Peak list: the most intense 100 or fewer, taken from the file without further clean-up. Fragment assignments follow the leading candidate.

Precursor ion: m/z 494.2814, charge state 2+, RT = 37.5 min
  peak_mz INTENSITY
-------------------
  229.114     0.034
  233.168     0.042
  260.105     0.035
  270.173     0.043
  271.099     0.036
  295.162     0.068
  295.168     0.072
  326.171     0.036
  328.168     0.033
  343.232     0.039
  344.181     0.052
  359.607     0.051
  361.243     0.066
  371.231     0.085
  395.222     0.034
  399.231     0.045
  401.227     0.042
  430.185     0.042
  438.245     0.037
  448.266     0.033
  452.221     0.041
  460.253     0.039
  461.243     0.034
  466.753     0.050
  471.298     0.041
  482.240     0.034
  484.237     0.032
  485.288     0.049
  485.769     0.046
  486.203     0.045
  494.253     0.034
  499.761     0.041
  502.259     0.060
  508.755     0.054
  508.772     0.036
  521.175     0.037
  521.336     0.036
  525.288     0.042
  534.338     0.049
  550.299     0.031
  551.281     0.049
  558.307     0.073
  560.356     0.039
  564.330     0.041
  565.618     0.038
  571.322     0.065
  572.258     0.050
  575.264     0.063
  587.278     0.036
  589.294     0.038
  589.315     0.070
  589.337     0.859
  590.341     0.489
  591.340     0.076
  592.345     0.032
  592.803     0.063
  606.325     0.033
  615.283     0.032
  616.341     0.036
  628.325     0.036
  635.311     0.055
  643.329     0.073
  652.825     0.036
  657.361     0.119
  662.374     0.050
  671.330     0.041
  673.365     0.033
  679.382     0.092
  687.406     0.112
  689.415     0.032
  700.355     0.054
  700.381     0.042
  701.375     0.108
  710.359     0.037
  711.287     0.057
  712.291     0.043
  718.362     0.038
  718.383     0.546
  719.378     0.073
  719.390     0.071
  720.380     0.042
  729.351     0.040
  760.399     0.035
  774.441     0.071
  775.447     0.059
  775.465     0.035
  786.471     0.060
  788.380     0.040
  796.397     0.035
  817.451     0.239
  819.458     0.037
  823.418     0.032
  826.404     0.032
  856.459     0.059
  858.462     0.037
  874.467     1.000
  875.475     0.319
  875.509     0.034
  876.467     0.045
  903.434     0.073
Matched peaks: 361.243 y(3) +TIK | 589.337 y(5) +PM | 295.168 y(5)++ | 718.383 y(6) +E | 817.451 y(7) +V | 874.467 y(8) +G | 399.231 b(4) | 343.232 y(3)-H2O | 571.322 y(5)-H2O | 700.381 y(6)-H2O | 856.459 y(8)-H2O | 710.359 b(7)-H2O | 371.231 a(4) | 485.769 prec-NH3++ | 326.171 VEP internal | 590.341 y(5) isotope | 591.340 y(5) 2nd isotope | 592.345 y(5) 3rd isotope | 719.390 y(6) isotope | 875.475 y(8) isotope
Sequence: LGVEPMTIK
Match confidence: 98%
Modifications: none
Chemical formula: C44H78N10O13S
Monoisotopic mass: 986.5471 Da
Share of listed intensity explained: 53%
Bonds covered: 5 of 8
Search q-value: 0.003

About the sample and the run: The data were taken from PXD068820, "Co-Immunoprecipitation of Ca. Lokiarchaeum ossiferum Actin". Origin (species): Candidatus Lokiarchaeum ossiferum. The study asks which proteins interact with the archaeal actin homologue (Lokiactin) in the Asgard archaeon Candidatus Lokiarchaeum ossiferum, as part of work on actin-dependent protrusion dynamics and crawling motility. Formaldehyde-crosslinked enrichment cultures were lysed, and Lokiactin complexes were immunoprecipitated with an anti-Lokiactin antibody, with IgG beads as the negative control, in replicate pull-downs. Experimental condition: material: formaldehyde-crosslinked cell lysate; treatment: IgG beads (control); extract: immunoprecipitation, on-bead digest. Enzymatic digestion was performed using trypsin. The instrument was timsTOF HT.